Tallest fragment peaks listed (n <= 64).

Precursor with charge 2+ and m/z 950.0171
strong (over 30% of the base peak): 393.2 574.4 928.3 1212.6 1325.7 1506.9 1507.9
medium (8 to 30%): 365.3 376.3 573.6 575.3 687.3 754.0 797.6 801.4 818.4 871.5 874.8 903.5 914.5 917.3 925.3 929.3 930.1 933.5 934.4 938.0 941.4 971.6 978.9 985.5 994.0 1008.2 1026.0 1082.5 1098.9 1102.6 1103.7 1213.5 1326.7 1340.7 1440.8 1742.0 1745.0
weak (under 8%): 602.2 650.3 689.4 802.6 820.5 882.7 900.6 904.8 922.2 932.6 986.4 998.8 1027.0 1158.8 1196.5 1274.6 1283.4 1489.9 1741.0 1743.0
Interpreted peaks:
* 376.3 = y1
* 574.4 = y3
* 687.3 = y4
* 801.4 = y5
* 914.5 = y6
* 971.6 = y7
* 1102.6 = y8
* 1506.9 = y11
* 754.0 = y11(2+)
* 393.2 = b1
* 650.3 = b3
* 797.6 = b4
* 928.3 = b5
* 985.5 = b6
* 1212.6 = b8
* 1325.7 = b9
* 1489.9 = y11-NH3
* 365.3 = a1
* 900.6 = a5
* 575.3 = y3 isotope
* 802.6 = y5 isotope
* 929.3 = b5 isotope
* 986.4 = b6 isotope
* 1103.7 = y8 isotope
* 1213.5 = b8 isotope
* 1326.7 = b9 isotope
* 1507.9 = y11 isotope
Hits:
- [TMT6plex]-YPC[Carbamidomethyl]FMGINIPTK[TMT6plex], probability 99%
Formula: C82[13C]8H141N17[15N]2O21S2
Calculated mass: 1898.0200 Da
Mass error: -0.2 ppm
Matched intensity: 62%
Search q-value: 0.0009
Protein: Amidophosphoribosyltransferase (PPAT, Q06203)
Protein's organism: Homo sapiens
Order not fixed by the main ion series: P2-C3, P10-T11

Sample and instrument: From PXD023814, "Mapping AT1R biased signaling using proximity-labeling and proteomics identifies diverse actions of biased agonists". The sample comes from Homo sapiens. Conditions of this sample: material: cells (streptavidin-enriched proximity-labeled proteins); genotype: doxycycline-inducible AT1R-APEX overexpression; extract: biotin-streptavidin enrichment; method: TMT multiplexed labeling, Orbitrap. Digestion was done with trypsin. How were the ions fragmented? By CID. Fragment masses are of low resolution, good to about 0.5 m/z.